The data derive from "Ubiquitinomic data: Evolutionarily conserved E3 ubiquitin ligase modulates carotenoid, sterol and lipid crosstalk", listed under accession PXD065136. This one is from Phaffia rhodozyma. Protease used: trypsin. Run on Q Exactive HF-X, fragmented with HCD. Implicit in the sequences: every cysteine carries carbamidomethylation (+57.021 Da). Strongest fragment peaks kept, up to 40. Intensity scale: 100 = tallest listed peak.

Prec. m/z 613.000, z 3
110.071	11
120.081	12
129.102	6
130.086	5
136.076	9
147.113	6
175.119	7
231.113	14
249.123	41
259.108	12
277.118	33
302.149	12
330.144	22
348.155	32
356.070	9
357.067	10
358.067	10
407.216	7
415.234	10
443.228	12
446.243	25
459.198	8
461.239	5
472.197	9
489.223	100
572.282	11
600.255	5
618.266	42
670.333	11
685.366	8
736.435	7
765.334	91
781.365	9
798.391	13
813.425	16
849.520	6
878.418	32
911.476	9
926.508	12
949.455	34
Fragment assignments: 147.113 (y1+ +K), 446.243 (y4+ +PAM), 670.333 (y6+ +SH), 798.391 (y7+ +Q), 911.476 (y8+ +L), 459.198 (b4+), 572.282 (b5+ +I), 685.366 (b6+ +L), 813.425 (b7+ +Q), 407.216 (b7++), 926.508 (b8+ +L), 129.102 (y1-H2O+), 130.086 (y1-NH3+), 781.365 (y7-NH3+), 110.071 (Imm-H), 136.076 (Imm-Y)
Candidates, best first:
  ASYHILQLLQSHPAMK (99%)
PTMs: none; Monoisotopic mass: 1835.9716 Da; Matched intensity: 23%; Bonds covered: 9 of 15; Taxon: Phaffia rhodozyma
Probably mixed in: EFALFEPGCR (2+), giving 175.119 (y1+), 277.118 (b2+), 348.155 (b3+), 461.239 (b4+), 489.223 (y4+), 618.266 (y5+), 765.334 (y6+), 878.418 (y7+), 949.455 (y8+)